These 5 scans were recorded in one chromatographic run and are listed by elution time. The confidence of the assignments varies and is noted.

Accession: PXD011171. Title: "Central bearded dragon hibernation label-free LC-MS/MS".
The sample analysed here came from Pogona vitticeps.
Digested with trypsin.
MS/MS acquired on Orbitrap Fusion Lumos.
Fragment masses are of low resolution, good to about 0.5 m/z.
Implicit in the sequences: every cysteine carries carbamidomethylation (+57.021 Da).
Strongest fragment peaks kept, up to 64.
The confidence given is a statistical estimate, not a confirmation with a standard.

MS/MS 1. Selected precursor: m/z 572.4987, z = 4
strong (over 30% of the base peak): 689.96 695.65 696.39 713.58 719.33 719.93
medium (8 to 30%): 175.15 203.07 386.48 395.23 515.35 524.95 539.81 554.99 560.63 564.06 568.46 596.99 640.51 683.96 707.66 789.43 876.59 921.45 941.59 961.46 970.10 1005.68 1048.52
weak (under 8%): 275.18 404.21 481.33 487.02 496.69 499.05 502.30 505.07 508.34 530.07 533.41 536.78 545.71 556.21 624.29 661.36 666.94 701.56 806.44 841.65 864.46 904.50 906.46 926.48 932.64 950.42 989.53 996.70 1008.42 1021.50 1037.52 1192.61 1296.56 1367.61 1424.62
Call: no confident match

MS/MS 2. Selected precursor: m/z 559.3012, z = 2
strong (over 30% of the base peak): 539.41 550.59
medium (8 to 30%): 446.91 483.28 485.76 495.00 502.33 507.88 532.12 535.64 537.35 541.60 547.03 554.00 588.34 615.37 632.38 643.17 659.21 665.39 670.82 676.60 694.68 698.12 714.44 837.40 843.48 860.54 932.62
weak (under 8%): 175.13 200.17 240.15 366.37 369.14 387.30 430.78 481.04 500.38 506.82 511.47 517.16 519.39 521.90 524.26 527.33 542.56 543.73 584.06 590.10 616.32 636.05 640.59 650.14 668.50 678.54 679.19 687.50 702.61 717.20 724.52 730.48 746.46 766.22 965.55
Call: EQEVISRTR, probability 0.95
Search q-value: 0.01
Protein's organism: Pogona vitticeps
Order not shown by the fragments: S6-T8
Peak identities:
mz,ion
175.13,y1
519.39,y4
632.38,y5
366.37,y6++
860.54,y7
430.78,y7++
495.00,y8++
387.30,b3
502.33,y4-NH3
615.37,y5-NH3
714.44,y6-NH3
843.48,y7-NH3
240.15,b2-H2O
369.14,b3-H2O
550.59,prec-H2O++
616.32,y5-NH3 13C

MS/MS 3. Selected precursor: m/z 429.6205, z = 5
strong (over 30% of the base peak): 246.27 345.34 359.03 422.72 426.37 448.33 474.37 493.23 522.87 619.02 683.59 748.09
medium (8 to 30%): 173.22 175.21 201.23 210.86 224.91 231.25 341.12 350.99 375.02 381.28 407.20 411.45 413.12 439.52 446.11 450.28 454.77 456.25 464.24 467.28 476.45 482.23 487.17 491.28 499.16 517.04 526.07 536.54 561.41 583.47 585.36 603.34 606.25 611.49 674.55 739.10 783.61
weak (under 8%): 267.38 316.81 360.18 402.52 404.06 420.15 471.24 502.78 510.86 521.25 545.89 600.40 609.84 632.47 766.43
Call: no confident match

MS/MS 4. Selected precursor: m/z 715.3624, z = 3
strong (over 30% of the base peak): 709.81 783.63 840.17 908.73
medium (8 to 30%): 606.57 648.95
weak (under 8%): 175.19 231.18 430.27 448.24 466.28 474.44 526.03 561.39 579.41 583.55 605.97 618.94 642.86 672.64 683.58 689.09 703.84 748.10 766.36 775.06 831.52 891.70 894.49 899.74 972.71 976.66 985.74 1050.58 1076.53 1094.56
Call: not identified

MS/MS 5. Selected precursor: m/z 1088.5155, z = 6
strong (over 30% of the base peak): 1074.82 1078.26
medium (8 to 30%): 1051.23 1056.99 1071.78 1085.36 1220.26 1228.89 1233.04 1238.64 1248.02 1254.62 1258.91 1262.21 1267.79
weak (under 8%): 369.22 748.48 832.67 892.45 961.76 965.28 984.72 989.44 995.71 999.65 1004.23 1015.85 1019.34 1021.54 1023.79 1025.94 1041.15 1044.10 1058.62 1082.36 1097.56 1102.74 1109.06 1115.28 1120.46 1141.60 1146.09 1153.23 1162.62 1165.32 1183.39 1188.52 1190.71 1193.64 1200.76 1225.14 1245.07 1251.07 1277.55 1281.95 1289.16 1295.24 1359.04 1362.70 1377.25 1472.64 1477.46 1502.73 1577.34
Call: not identified